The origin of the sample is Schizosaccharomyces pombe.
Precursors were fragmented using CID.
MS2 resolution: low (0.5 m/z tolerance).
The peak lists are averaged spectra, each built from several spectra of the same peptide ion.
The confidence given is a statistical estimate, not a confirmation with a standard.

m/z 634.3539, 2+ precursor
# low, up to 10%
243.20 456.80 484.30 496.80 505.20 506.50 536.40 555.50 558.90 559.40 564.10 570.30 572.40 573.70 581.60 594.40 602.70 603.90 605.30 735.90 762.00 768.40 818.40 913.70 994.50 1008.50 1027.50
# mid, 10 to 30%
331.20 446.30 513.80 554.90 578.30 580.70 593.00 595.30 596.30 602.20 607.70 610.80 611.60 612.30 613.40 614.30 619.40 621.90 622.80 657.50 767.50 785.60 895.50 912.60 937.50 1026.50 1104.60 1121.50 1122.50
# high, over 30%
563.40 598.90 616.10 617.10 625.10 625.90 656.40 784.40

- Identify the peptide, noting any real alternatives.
  AAVNQQPLDALK (99%)

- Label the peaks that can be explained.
  331.20	y3
446.30	y4
559.40	y5
656.40	y6
784.40	y7
912.60	y8
456.80	y8(2+)
1026.50	y9
513.80	y9(2+)
563.40	y10(2+)
598.90	y11(2+)
484.30	b5
612.30	b6
937.50	b9
1121.50	b11
243.20	y2-NH3
895.50	y8-NH3
595.30	b6-NH3
1104.60	b11-NH3
625.10	prec-H2O(2+)
596.30	b6-NH3 M+1
613.40	b6 M+1
657.50	y6 M+1
785.60	y7 M+1
913.70	y8 M+1
1027.50	y9 M+1
1122.50	b11 M+1

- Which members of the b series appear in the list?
  b5, b6, b9 and b11.